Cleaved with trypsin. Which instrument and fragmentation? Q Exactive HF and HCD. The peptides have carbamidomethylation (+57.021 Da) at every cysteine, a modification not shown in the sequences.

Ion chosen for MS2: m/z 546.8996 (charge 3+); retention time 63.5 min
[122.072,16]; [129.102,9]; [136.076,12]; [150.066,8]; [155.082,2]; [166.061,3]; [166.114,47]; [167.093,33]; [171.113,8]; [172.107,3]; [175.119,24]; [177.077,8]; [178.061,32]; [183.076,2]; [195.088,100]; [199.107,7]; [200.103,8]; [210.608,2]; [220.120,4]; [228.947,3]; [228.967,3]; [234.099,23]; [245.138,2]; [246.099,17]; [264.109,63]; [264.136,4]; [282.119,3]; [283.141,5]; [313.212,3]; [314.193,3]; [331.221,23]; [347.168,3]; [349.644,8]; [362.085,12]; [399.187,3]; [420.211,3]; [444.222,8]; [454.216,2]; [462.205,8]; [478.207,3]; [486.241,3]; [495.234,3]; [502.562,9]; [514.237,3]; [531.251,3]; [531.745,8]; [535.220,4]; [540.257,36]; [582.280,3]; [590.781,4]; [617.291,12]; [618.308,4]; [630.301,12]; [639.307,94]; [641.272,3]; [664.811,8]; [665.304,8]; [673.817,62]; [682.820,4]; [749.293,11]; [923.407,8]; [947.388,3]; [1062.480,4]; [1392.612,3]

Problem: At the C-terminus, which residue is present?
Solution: The residue is arginine (R).

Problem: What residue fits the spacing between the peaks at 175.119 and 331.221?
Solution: The distance between the peaks is 156.102, which fits the residue mass of arginine (R), 156.101.

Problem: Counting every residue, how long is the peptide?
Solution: It has 14 residues.

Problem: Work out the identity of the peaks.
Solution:
175.12	y1
331.22	y2
166.11	y2^2
399.19	y6^2
540.26	y9^2
590.78	y10^2
639.31	y11^2
195.09	b2
362.09	b3
313.21	y2-H2O
314.19	y2-NH3
486.24	y4-NH3
1062.48	y9-NH3
531.25	y9-H2O^2
531.75	y9-NH3^2
630.30	y11-H2O^2
673.82	y12-H3PO4^2
177.08	b2-H2O
264.11	b3-H3PO4
462.21	b5-H3PO4
167.09	a2
514.24	prec-H3PO4^3
155.08	int(PG)
171.11	int(PT-CO)
199.11	int(PT)
283.14	int(PGQ)
136.08	imm Y

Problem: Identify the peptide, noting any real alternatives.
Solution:
* GHS[Phospho]PTPGQYMGDRR	0.99